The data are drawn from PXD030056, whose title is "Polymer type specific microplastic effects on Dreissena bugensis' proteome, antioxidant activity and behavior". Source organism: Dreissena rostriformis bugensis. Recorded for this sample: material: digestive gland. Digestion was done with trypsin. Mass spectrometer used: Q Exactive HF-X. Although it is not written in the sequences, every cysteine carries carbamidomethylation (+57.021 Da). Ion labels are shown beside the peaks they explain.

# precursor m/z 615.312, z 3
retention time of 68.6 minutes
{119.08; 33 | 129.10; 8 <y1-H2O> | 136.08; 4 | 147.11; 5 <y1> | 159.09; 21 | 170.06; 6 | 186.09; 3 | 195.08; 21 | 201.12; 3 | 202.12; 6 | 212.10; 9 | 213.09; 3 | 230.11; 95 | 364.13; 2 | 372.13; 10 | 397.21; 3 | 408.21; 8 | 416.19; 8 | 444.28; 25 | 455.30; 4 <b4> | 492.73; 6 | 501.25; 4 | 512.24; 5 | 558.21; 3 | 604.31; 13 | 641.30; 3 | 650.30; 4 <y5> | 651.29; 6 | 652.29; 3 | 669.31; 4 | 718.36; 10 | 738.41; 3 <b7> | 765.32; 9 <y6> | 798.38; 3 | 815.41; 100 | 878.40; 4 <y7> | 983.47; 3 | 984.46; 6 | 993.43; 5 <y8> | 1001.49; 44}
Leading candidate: VNKLPGEIDIDNCQTK
Posterior probability: 0.90
Share of listed intensity explained: 8%
Bond coverage: 7 of 15
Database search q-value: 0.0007
Protein: CS domain-containing protein (DPMN_000799, A0A9D4RPT6)
Neutral mass: 1842.914 Da
Apparently also in the isolation window: TQWPNCPSIK, 2+, precursor 615.80. Ions: 230.11 = b2, 416.19 = b3, 444.28 = y4, 604.31 = y5, 718.36 = y6, 815.41 = y7, 1001.49 = y8